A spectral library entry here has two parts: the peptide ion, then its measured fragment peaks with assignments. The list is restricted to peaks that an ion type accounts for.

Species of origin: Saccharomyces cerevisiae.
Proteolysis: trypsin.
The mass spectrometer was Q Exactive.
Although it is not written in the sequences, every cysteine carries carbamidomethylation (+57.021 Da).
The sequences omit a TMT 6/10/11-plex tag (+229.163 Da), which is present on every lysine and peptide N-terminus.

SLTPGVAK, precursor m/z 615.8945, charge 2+
155.0819 5 internal-PG
171.1132 1 internal-VA
199.1082 2 internal-TP
230.1708 77 cleaved tag
254.1506 6 internal-PGV
256.1299 1 internal-TPG
289.2080 12 a1
317.2029 41 b1
325.1879 4 internal-PGVA
350.7321 2 y5^2+
355.1984 1 internal-TPGV
376.2766 30 y1
402.2924 19 a2
412.2766 5 b2-H2O
429.3044 1 y2-H2O
430.2873 41 b2
447.3139 30 y2
503.3402 16 a3
513.3250 6 b3-H2O
531.3352 48 b3
546.3825 7 y3
603.4039 13 y4
606.8909 7 precursor-H2O^2+
685.4096 12 b5
700.4569 100 y5
756.4833 10 a6
783.4944 2 y6-H2O
784.4782 13 b6
801.5048 18 y6
855.5151 7 b7
914.5901 6 y7
Certainty: secure, 99%

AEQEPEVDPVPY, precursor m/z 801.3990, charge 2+
136.0761 8 imm. Y
169.1339 8 internal-PV-CO
182.0818 3 y1
185.0924 3 internal-DP-CO
197.1289 2 internal-PV
199.1085 4 internal-EP-CO
213.0879 4 internal-DP
227.1033 9 internal-EP
230.1709 36 cleaved tag
279.1346 100 y2
301.2084 6 b1
326.1717 2 internal-PEV
402.2558 3 a2
430.2499 13 b2
441.1990 6 internal-PEVD
530.3147 7 a3
558.3099 17 b3
659.3574 16 a4
687.3524 50 b4
784.4064 3 b5
885.4542 9 a6
913.4486 16 b6
914.4496 17 b6 13C
984.5240 3 a7
1012.5161 4 b7
1013.5193 4 b7 13C
1127.5446 13 b8
Certainty: secure, 99%

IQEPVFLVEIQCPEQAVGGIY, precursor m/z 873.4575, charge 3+
120.0811 94 imm. F
136.0759 15 imm. Y
143.1183 10 internal-AV-CO
171.1130 6 internal-AV
182.0816 16 y1
185.1651 6 internal-LV-CO
197.1294 7 internal-PV
199.1076 6 internal-EP-CO
200.1039 7 internal-QA
213.1604 8 internal-LV
227.1035 24 internal-EP
229.1192 13 internal-VE
230.1710 18 cleaved tag
242.1510 8 internal-IQ
258.1086 6 internal-QE
289.0972 12 internal-QC
326.1716 15 internal-EPV
343.2548 12 b1
355.1616 29 internal-QEP
387.1339 11 internal-CPE
426.1999 12 internal-PEQA
471.3153 12 b2
515.1926 7 internal-QCPE
525.2667 8 internal-PEQAV
572.3599 8 a3
600.3563 53 b3
697.4102 9 b4
768.4838 15 a5
796.4788 88 b5
915.5544 17 a6
943.5474 100 b6
1056.6285 51 b7
1155.6992 17 b8
1284.7424 25 b9
Certainty: secure, 99%

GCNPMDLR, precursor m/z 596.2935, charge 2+
112.0872 4 imm. R-NH3
158.0928 8 y1-NH3
175.1193 38 y1
230.1708 38 cleaved tag
259.1976 2 a1
270.1931 1 y2-H2O
271.1772 10 y2-NH3
275.0816 1 internal-CN
287.1924 6 b1
288.2037 100 y2
344.1280 8 internal-PMD
386.2036 2 y3-NH3
419.2285 7 a2
447.2234 10 b2
533.2715 12 a3
561.2664 41 b3
587.7819 1 precursor-NH3^2+
614.2960 3 y5-NH3
631.3188 5 y5
658.3192 4 b4
728.3415 3 y6-NH3
761.3646 5 a5
789.3597 6 b5
887.3602 3 b6-NH3
904.3867 36 b6
Certainty: secure, 99%